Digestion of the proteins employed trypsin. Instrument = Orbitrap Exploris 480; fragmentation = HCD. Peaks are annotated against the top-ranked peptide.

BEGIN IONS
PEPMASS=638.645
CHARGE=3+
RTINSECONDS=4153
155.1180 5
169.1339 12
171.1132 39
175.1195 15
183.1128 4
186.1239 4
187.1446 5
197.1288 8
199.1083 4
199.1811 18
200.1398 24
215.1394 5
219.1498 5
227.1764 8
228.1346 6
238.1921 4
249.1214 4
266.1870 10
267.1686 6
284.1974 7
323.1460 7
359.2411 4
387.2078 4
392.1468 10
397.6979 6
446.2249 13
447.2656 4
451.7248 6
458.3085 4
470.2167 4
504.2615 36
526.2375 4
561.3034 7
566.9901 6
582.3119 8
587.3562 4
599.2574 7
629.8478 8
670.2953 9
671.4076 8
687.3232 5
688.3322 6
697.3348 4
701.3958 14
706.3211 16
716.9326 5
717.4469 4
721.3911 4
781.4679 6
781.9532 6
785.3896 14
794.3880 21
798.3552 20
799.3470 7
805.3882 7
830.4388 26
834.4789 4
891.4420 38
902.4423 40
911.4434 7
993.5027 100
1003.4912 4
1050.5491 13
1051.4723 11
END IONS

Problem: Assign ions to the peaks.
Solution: y1 (175.1195), y4 (504.2615), y6 (706.3211), y7 (805.3882), y8 (902.4423), y8(2+) (451.7248), y9 (1003.4912), b3 (323.1460), b4 (470.2167), b5 (599.2574), b6 (670.2953), b7 (798.3552), b8 (911.4434), y16-H2O(2+) (891.4420)

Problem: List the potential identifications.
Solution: NAHFEAQLTPVSDPTMR 99%
Probable second peptide in the scan: IIC[Carbamidomethyl]PPGMAYGAK (2+, m/z 639.32): b2 (227.1764), b3 (387.2078), y7 (697.3348), y8 (794.3880), y10 (1051.4723)